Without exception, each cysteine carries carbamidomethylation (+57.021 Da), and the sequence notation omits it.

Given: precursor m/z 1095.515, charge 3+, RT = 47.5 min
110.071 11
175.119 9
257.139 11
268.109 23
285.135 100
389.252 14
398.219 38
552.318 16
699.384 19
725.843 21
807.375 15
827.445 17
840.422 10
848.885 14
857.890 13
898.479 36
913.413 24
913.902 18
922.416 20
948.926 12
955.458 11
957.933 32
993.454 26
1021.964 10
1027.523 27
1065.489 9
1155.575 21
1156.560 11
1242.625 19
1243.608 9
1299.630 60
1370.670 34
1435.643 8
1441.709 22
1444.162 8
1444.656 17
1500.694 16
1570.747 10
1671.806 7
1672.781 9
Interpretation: FHIGSNALN(deam)HTEQYTEAAGSQEAQFYTLR
Probability: 55%
Not ruled out: FHIGSN(deam)ALNHTEQYTEAAGSQEAQFYTLR - 40%
Protein match: Xaa-Arg dipeptidase (PM20D2, Q8IYS1)
Residues: 368-396
Species: Homo sapiens
Neutral mass: 3283.523 Da
Peak assignments (top candidate):
imm H: 110.071
y1: 175.119
a2: 257.139
b2: 285.135
y3: 389.252
b3: 398.219
y4: 552.318
y5: 699.384
b13(2+): 725.843
b14(2+): 807.375
y6: 827.445
b8: 840.422
b15-18(2+): 848.885
b15(2+): 857.890
y7: 898.479
b16-18(2+): 913.413
b16-17(2+): 913.902
b16(2+): 922.416
b17-18(2+): 948.926
b9: 955.458
b17(2+): 957.933
b18(2+): 993.454
b19(2+): 1021.964
y8: 1027.523
b20(2+): 1065.489
y9: 1155.575
y10: 1242.625
y11: 1299.630
y12: 1370.670
y26-17(2+): 1435.643
y13: 1441.709
y26(2+): 1444.162
y26(2+) isotope: 1444.656
y27(2+): 1500.694
y14: 1570.747
y15: 1671.806

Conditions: The sample comes from Homo sapiens. These are HCD spectra.